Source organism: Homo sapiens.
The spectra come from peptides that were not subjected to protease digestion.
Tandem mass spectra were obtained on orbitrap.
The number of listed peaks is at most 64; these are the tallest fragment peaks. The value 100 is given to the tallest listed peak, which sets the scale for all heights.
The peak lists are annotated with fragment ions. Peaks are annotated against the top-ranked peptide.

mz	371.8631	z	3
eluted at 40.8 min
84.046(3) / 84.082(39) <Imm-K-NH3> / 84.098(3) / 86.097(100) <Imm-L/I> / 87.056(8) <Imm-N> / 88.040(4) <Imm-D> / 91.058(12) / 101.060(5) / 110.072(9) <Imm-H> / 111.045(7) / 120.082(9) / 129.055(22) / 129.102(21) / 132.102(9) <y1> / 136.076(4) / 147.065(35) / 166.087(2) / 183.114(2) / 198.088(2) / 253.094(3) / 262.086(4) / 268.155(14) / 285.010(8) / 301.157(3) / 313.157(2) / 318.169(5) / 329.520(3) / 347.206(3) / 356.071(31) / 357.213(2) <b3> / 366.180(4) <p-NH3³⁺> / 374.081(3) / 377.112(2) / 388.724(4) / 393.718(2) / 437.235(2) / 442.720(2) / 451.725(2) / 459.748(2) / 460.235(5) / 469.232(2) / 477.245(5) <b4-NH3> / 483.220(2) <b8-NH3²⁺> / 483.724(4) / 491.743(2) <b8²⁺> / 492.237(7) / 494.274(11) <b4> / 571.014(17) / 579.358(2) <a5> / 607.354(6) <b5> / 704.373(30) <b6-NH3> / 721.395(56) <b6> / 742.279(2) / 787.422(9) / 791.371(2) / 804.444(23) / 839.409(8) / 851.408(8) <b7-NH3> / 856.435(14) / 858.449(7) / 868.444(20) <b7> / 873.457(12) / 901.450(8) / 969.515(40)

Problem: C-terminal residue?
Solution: L/I = leucine or isoleucine.

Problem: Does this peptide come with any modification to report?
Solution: Yes. Present: oxidation on M7.

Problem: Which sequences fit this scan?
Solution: KLDHINM[+15.9949]NL
Conf.: 99%

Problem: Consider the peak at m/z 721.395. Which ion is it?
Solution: m/z 721.395 is due to b6, that is, the first 6 residues (KLDHIN), charge 1+.

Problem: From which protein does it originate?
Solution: Erbin (ERBIN, Q96RT1), residues 759 to 767.